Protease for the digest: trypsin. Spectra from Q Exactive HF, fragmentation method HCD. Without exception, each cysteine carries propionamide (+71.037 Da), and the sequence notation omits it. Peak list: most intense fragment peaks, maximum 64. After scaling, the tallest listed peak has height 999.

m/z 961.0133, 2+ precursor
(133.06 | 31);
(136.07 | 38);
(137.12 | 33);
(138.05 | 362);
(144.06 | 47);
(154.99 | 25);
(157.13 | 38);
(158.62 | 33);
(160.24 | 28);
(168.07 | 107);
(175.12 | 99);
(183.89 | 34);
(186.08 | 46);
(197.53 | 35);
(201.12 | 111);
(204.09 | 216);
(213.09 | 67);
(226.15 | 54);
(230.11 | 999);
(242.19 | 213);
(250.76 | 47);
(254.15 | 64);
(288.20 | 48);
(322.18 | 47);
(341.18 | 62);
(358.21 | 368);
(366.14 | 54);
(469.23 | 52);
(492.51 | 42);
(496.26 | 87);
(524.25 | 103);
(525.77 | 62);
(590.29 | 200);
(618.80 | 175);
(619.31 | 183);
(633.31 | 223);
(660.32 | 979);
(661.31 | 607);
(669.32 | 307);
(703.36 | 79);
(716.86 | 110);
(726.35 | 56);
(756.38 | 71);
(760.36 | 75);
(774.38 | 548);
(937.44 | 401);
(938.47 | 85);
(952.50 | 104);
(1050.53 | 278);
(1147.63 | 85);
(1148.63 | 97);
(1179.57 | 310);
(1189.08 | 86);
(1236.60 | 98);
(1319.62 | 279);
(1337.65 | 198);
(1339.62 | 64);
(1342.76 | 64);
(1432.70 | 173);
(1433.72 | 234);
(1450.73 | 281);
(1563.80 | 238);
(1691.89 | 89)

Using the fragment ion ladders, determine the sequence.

At charge 2+, a precursor m/z of 961.0133 gives a neutral mass of 1920.012 Da.

y series, C-terminal residue first, counted from water plus a proton (19.018):
y1 133.06: +114.04 = N
y2 230.11: +97.05 = P
y3 358.21: +128.10 = K
y 1147.63: +789.42 = a stretch that the mass alone does not identify
Spacing between the final y ion and MH+: 773.39 = a stretch that the mass alone does not identify

b series, N-terminal residue first, counted from a proton (1.007):
b 524.25: +523.24 = a stretch that the mass alone does not identify
b 661.31: +137.06 = H
b 774.38: +113.07 = L/I
b 937.44: +163.06 = Y
b 1050.53: +113.09 = L/I
b 1179.57: +129.04 = E
b 1236.60: +57.03 = G
b 1337.65: +101.05 = T
b 1450.73: +113.08 = L/I
b 1563.80: +113.07 = L/I
b 1691.89: +128.09 = K
Last b ion to MH+ minus water: 211.12 = a stretch that the mass alone does not identify

Sequence with mass gaps: [523.24 Da]HLYLEGTLLKPN. L stands for leucine or isoleucine, which have the same mass.

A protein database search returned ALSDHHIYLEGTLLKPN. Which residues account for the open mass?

The gap of 523.24 is ALSDH, calculated 523.239.
Peptide mass: 1920.011 Da (calculated).

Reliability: 99%
Ions assigned: {"y1": 133.06, "y2": 230.11, "y3": 358.21, "y10": 1147.63, "b5": 524.25, "b6": 661.31, "b7": 774.38, "b8": 937.44, "b8^2+": 469.23, "b9": 1050.53, "b9^2+": 525.77, "b10": 1179.57, "b10^2+": 590.29, "b11": 1236.60, "b11^2+": 618.80, "b12": 1337.65, "b12^2+": 669.32, "b13": 1450.73, "b14": 1563.80, "b15": 1691.89, "y2-NH3": 213.09, "y3-NH3": 341.18, "b3-H2O": 254.15, "b7-H2O": 756.38, "b12-H2O": 1319.62, "b12-H2O^2+": 660.32, "b13-H2O": 1432.70, "b13-H2O^2+": 716.86, "a2": 157.13, "a6": 633.31, "prec-NH3^2+": 952.50, "internal LS": 201.12, "internal KP": 226.15, "internal LK": 242.19, "imm Y": 136.07, "y10 M+1": 1148.63, "b13-H2O M+1": 1433.72}